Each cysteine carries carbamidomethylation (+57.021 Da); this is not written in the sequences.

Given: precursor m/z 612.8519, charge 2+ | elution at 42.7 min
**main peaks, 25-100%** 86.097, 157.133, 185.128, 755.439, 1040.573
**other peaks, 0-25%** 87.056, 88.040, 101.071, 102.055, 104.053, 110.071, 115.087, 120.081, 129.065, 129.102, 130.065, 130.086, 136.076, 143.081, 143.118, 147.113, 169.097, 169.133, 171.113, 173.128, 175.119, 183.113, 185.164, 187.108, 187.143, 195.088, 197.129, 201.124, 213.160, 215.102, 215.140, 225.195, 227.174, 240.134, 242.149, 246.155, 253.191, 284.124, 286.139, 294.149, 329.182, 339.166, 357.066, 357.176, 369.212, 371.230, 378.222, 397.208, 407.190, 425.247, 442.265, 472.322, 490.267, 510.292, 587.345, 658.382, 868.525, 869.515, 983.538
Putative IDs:
* AIGDLPADLIAR	confident, 99%
Modified residues: none; Formula: C54H93N15O17; Share of listed intensity explained: 72%; Cleavages seen: 9 of 11; Species: Pseudoramibacter alactolyticus; Neutral mass: 1223.689 Da
Explained peaks: {"y1": 175.119, "y2": 246.155, "y4": 472.322, "y5": 587.345, "y6": 658.382, "y7": 755.439, "y7++": 378.222, "y8": 868.525, "y9": 983.538, "y10": 1040.573, "b2": 185.128, "b3": 242.149, "b4": 357.176, "b4-H2O": 339.166, "a2": 157.133, "a4": 329.182, "int. IG-CO": 143.118, "int. PA": 169.097, "int. IG": 171.113, "int. LI": 227.174, "int. PAD": 284.124, "int. IGD": 286.139, "int. DLPA": 397.208, "int. PADLI": 510.292, "immonium L/I": 86.097, "immonium D": 88.040}

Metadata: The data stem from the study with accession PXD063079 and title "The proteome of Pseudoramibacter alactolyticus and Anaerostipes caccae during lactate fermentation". The study covers Anaerostipes caccae and Pseudoramibacter alactolyticus. Sample conditions: material: cells; time: mid-exponential phase. The protease here was trypsin. Precursors were fragmented using HCD; instrument: Q Exactive.